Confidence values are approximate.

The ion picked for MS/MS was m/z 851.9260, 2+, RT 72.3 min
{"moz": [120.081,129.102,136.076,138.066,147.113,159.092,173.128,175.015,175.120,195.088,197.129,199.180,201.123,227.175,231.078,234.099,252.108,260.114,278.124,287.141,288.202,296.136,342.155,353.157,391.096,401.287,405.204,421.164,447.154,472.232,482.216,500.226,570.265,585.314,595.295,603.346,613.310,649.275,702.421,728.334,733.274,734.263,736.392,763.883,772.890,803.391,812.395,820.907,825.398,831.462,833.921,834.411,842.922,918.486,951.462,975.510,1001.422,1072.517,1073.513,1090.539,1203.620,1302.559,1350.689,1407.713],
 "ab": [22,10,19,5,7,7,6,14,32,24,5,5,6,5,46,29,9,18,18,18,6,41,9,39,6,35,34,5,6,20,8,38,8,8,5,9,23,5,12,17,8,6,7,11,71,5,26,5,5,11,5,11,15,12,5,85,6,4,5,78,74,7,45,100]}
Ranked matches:
1. GTHGFLN(deam)GSEVSDLLR (99%)
Modifications: deamidation on N7
Formula: C73H115N21O26
Monoisotopic mass: 1701.8322 Da
Bond coverage: 13 of 15
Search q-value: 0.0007
Residues whose order the peaks leave open: G1-T2, S12-D13
Peaks accounted for: 1407.71 (y13), 975.51 (y9), 1090.54 (y10), 1203.62 (y11), 772.89 (y14++), 1350.69 (y12), 296.14 (b3), 353.16 (b4), 500.23 (b5), 401.29 (y3), 175.12 (y1), 195.09 (int HG), 613.31 (b6), 120.08 (imm. F), 472.23 (a5), 278.12 (b3-H2O), 728.33 (b7), 842.92 (parent-H2O++), 918.49 (y8), 702.42 (y6), 763.88 (y14-H2O++), 831.46 (y7), 342.16 (int HGF), 603.35 (y5), 482.22 (b5-H2O), 585.31 (a6), 1302.56 (b13), 288.20 (y2), 1001.42 (b10), 595.30 (b6-H2O), 227.18 (int LL), 1073.51 (y10-NH3), 199.18 (int LL-CO), 1072.52 (y10-H2O)

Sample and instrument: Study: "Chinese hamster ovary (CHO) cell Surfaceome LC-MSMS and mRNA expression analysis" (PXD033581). The sample derives from Cricetulus griseus. Cell surface glycans oxidised with periodate, labelled with biocytin hydrazide; lysis, trypsin digestion, streptavidin capture of glycopeptides, PNGaseF release; nano-LC-ESI-MS/MS on Q Exactive HF-X. Recorded for this sample: strain: CHO cells; material: cells; extract: cell surface capture N-glycopeptides (biotin hydrazide, streptavidin, PNGaseF release). Proteolytic enzyme: trypsin. The measurements were made on Q Exactive HF-X.